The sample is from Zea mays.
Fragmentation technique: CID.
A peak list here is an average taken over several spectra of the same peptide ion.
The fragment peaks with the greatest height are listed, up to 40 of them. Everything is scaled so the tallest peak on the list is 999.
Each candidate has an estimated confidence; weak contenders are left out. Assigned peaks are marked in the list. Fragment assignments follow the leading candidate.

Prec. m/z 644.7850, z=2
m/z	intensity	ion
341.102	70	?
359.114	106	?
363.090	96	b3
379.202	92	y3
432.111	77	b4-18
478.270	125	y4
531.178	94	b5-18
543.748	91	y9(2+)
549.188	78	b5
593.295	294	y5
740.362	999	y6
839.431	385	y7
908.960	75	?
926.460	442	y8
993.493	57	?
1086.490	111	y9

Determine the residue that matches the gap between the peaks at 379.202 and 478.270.
That is a gap of 99.068, so it matches valine (V) (residue mass 99.068).

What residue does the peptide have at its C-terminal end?
Arginine [R].

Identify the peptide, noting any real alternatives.
  SDC(cam)SVFDVFGR (confidence 99%)

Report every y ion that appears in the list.
y3, y4, y5, y6, y7, y8 and y9.

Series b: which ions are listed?
b3 and b5.

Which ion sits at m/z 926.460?
m/z 926.460 is identified as y8, representing the last 8 residues (SVFDVFGR), charge 1+.

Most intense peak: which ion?
The peak at m/z 740.362 is the ion y6, which here means the last 6 residues (FDVFGR), charge 1+.